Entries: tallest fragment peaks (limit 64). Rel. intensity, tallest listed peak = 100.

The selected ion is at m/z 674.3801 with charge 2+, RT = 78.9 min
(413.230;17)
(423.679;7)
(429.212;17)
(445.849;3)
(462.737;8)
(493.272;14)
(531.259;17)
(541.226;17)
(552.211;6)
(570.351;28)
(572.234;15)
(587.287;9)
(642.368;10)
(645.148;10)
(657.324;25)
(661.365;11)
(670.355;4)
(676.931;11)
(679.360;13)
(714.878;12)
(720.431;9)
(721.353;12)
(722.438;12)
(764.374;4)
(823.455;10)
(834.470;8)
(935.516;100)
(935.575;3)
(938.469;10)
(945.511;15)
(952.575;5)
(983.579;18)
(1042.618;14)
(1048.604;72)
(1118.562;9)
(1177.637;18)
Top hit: AVEITNFLAELK [90%]
Modified residues: none; Formula: C62H102N14O19; Monoisotopic mass: 1346.7446 Da; Cleavages seen: 5 of 11; Protein: dTTP/UTP pyrophosphatase (Fjoh_2955, A5FFP4); Protein positions: 48-59; Neutral mass: 1346.746 Da
What each peak is:
mz,ion
720.431,y6
834.470,y7
935.516,y8
1048.604,y9
1177.637,y10

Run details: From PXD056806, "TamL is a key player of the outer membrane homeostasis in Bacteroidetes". Species: Flavobacterium johnsoniae. The sample: medium: CYE medium. Proteins were subjected to digestion with trypsin. Measurements were performed with timsTOF Pro as the instrument.